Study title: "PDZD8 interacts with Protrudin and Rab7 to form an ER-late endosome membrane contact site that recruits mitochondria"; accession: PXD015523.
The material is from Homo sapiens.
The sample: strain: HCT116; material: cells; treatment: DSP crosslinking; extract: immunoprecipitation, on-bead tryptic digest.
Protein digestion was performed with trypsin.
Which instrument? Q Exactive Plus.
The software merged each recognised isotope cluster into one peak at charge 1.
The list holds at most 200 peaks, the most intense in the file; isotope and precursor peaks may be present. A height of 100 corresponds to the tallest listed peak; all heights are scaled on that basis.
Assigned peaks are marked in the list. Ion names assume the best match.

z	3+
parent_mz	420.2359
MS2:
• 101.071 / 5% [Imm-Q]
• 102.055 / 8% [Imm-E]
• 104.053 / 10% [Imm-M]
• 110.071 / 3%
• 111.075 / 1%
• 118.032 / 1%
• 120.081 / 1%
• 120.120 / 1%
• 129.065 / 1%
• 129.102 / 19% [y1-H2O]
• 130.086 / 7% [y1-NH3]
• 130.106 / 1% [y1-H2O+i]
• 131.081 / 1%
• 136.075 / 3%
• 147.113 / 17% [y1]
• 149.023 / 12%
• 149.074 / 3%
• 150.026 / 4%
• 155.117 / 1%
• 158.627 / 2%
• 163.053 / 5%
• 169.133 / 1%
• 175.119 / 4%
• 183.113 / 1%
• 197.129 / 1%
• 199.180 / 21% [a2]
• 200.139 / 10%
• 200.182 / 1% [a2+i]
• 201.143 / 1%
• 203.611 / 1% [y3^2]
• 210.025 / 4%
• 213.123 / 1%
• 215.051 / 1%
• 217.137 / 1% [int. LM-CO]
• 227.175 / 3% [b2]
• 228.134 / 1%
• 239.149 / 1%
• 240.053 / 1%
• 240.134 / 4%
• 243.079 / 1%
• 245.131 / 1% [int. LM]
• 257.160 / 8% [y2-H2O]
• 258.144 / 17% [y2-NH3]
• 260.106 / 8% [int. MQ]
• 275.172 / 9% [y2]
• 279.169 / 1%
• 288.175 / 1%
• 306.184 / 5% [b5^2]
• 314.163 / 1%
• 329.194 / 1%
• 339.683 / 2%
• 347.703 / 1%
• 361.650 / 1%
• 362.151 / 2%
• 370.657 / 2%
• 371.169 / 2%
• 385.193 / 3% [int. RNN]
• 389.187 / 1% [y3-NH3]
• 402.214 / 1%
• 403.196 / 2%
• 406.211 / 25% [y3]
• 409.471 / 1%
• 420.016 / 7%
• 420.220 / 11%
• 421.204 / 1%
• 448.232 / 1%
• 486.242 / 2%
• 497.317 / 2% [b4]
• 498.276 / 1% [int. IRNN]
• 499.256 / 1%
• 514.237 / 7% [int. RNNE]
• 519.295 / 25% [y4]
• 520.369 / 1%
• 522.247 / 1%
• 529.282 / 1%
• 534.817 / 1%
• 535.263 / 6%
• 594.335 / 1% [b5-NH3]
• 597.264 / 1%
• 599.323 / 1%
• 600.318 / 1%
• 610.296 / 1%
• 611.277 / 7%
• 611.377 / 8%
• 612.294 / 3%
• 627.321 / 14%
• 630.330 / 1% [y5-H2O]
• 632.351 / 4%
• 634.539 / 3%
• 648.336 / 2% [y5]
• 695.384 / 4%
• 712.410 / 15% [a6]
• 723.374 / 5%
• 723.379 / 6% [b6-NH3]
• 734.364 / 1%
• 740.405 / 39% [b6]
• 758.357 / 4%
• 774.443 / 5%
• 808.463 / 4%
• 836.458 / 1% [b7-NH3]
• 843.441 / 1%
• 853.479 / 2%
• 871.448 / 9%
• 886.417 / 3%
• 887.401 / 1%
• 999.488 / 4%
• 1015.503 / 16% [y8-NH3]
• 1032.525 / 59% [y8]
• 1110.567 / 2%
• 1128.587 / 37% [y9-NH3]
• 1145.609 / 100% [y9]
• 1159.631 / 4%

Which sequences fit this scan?
IIRNNELMQK
Certainty: confident

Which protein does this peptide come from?
Serine/threonine-protein kinase PRP4 homolog (PRP4K, Q13523), residues 718 to 727.